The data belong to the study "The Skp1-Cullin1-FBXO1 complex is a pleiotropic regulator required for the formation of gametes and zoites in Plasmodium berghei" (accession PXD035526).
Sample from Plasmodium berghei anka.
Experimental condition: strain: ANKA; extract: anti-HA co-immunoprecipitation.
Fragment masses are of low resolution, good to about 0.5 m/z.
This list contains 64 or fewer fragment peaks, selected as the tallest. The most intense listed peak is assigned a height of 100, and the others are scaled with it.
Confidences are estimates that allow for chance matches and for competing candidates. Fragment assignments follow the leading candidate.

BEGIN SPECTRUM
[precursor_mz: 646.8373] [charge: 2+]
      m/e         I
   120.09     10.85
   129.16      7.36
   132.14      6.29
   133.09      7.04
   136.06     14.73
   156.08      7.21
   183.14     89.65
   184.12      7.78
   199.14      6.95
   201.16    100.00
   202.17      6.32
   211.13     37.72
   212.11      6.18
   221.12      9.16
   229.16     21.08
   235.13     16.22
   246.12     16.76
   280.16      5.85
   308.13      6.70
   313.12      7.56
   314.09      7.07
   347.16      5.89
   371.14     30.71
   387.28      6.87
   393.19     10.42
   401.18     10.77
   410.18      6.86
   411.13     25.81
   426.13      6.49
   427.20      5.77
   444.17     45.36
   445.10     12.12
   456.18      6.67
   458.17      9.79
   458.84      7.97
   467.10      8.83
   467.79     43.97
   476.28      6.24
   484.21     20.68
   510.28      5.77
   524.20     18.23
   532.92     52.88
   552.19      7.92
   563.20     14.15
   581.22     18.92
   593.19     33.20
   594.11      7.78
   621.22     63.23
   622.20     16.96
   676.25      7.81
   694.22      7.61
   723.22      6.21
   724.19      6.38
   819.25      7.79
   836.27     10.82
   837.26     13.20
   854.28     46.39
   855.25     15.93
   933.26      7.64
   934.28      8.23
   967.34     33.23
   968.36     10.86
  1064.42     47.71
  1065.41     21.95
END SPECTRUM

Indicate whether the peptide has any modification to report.
Yes (carbamidomethylation on C5).

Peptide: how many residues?
11 residues in total.

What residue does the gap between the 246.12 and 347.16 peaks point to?
The spacing of 101.04 matches threonine (T), whose residue mass is 101.05.

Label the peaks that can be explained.
132.14 [y1], 201.16 [a2], 211.13 [b2-H2O], 229.16 [b2], 246.12 [y2], 308.13 [b3-H2O], 347.16 [y3], 411.13 [a4], 426.13 [y4-H2O], 444.17 [y4], 445.10 [y4 13C], 484.21 [y8++], 532.92 [y9++], 563.20 [y5-H2O], 581.22 [y5 or b5-H2O], 676.25 [y6-H2O], 836.27 [y7-H2O], 837.26 [y7-NH3], 854.28 [y7], 855.25 [y7 13C], 967.34 [y8], 968.36 [y8 13C], 1064.42 [y9], 1065.41 [y9 13C]

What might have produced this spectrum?
EVPLC[+57.0215]IHPTNL
ID confidence: 99%

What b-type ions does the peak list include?
b2.

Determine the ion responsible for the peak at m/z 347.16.
The ion observed at m/z 347.16 is y3. It represents the last 3 residues (TNL), charge 1+.

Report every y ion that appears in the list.
y1, y2, y3, y4, y7, y8 and y9.

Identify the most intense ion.
The ion a2 accounts for m/z 201.16: the first 2 residues (EV), charge 1+, minus CO.